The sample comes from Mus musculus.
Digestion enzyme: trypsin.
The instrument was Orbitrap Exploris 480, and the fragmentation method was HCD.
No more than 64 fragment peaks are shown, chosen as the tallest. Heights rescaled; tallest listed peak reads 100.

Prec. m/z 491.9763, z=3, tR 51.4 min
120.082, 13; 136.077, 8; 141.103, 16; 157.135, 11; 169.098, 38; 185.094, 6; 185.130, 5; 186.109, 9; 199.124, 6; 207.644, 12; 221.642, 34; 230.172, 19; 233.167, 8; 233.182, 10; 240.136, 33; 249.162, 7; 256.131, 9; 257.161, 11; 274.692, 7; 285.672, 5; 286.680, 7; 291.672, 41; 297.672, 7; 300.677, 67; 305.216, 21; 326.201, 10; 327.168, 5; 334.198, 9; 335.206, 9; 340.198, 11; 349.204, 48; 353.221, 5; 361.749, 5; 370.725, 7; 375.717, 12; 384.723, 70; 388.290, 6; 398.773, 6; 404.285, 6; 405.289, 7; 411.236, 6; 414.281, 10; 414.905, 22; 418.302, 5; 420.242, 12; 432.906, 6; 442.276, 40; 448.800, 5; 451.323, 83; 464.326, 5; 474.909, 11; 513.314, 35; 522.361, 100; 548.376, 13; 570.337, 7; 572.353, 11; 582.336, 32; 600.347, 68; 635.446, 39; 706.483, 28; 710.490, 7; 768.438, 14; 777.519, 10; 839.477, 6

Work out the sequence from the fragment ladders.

At charge 3+, a precursor m/z of 491.9763 gives a neutral mass of 1472.907 Da.

y ladder from the C-terminus, baseline water + proton = 19.018:
y1 451.323: +432.305 = K(+304.21)
y2 522.361: +71.038 = A
y3 635.446: +113.085 = L/I
y4 706.483: +71.037 = A
y5 777.519: +71.036 = A
From the last y ion up to MH+: 696.40 = a stretch that the mass alone does not identify

b series read N-terminus first; origin at a proton (1.007):
b1 442.276: +441.269 = H with the terminal +304.21
b2 513.314: +71.038 = A
b3 600.347: +87.033 = S
b5 768.438: +168.091 = a gap (could be A + P, in either order)
b6 839.477: +71.039 = A
Step from the last b ion to MH+ less water: 616.43 = a stretch that the mass alone does not identify

b 600.347 plus y 777.519 differs from the neutral mass plus two protons by 97.06 = P

Assigned peptide [+304.2071]-HASPAALAK[+304.2071], theoretical mass 1472.896 Da. Caveat: nothing in these steps tells L from I.

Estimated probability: 0.99
Fragment annotation:
ion	m/z
y2	522.361
y1	451.323
b5^2	384.723
b3	600.347
b3^2	300.677
b4^2	349.204
b3-H2O^2	291.672
b1	442.276
y3	635.446
internal PA	169.098
b2	513.314
b1^2	221.642
internal PAA	240.136
b3-H2O	582.336
y4	706.483
whole tag	305.216
internal PA-CO	141.103
b5	768.438
b5-H2O^2	375.717
b6^2	420.242
b2^2	257.161
b4-H2O^2	340.198
internal AL-CO	157.135
a3	572.353
y5	777.519
a1	414.281
internal ASP	256.131
b6	839.477
internal SP	185.094
b6-H2O^2	411.236
internal AL	185.130
internal PAAL	353.221
internal ASPA	327.168